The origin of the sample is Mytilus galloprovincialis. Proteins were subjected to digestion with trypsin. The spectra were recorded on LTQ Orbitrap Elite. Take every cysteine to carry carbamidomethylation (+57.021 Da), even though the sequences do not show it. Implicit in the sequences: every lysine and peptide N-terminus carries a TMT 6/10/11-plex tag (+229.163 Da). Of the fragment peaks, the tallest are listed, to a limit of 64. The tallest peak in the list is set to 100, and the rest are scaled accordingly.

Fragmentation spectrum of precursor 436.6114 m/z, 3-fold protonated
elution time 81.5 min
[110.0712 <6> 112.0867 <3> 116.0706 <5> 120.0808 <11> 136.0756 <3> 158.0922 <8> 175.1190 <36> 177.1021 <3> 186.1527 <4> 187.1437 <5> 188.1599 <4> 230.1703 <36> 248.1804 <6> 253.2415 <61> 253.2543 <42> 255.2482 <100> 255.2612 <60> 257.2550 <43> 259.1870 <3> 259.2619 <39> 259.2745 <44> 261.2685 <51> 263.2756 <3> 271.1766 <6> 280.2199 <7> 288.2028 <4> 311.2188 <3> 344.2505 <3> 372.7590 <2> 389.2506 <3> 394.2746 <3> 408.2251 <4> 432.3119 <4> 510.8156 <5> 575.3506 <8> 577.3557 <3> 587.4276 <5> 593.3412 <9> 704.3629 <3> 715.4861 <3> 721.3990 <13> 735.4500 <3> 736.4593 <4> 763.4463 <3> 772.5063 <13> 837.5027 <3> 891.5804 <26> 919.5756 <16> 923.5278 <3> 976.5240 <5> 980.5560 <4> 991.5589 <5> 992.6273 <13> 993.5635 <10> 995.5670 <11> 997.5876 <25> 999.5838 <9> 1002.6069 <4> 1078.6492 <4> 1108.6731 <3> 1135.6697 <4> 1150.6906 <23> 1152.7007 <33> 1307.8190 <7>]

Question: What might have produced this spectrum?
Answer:
1. KQGFTLR (prob. 90%)

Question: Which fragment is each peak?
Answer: 112.0867 = immonium R-NH3 | 120.0808 = immonium F | 158.0922 = y1-NH3 | 175.1190 = y1 | 230.1703 = whole tag | 271.1766 = y2-NH3 | 288.2028 = y2 | 389.2506 = y3 | 510.8156 = b5²⁺ | 587.4276 = b1 | 593.3412 = y5 | 715.4861 = b2 | 721.3990 = y6 | 772.5063 = b3 | 891.5804 = a4 | 919.5756 = b4 | 1002.6069 = b5-H2O | 1307.8190 = prec

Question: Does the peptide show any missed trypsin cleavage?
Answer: 1 in total, after K1.

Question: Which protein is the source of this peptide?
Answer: ZP domain-containing protein (MGAL_10B052630, A0A8B6FDI6), residues 226 to 232.

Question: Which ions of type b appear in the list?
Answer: b1, b2, b3, b4 and b5.

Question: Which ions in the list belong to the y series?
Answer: y1, y2, y3, y5 and y6.